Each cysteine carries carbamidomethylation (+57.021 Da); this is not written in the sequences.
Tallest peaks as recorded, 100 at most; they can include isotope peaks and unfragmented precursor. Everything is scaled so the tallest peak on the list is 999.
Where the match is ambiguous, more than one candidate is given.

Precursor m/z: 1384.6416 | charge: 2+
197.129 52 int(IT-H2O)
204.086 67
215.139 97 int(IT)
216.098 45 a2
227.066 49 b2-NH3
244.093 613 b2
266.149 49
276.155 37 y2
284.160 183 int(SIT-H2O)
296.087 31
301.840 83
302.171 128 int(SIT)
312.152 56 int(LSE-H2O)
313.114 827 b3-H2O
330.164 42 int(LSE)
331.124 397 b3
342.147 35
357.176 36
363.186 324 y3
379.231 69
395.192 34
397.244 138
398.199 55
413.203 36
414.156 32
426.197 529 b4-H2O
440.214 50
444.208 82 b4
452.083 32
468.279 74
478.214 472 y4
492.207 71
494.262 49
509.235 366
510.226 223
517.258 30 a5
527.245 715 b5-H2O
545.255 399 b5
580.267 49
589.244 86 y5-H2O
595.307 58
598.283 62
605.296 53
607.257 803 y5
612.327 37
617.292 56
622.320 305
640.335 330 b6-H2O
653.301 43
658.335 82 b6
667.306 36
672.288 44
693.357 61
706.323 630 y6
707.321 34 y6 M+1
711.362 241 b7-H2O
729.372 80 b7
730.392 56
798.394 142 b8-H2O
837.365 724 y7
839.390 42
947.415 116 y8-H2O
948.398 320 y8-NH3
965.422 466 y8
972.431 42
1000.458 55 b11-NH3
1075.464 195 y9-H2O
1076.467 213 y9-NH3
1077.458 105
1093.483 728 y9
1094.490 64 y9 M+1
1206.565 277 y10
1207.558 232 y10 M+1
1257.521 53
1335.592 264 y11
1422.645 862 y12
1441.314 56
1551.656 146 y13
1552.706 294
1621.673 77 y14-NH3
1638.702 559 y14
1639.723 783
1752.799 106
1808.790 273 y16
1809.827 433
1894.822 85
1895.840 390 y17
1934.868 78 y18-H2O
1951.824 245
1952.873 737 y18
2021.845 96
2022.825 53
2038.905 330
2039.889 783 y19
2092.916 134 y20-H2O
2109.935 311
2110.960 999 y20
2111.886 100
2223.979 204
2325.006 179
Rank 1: DQSITIASGSGLSESEIQQMVEDSEK
Match confidence: 0.99
Other contenders: none
PTMs: none
Chemical formula: C112H186N30O49S
Mass error: -0.7 ppm
Protein match: Iron-sulfur cluster biogenesis chaperone, mitochondrial (SMACR_03781, A0A8S8ZHR6)
Organism: Sordaria macrospora
Neutral mass: 2767.269 Da

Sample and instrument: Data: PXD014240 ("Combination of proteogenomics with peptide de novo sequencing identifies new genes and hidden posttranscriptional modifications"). This sample is of Sordaria macrospora origin. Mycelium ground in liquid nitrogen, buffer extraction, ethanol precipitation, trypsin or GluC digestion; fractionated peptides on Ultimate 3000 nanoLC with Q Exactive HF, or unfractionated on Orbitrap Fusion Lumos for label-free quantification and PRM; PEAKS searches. The sample: strain: R19027 (wild type); genotype: wild type; genome: PRJNA391581; material: mycelium; time: 7 days; medium: BMM liquid medium; method: trypsin digestion, pH 8. Digestion protease: trypsin.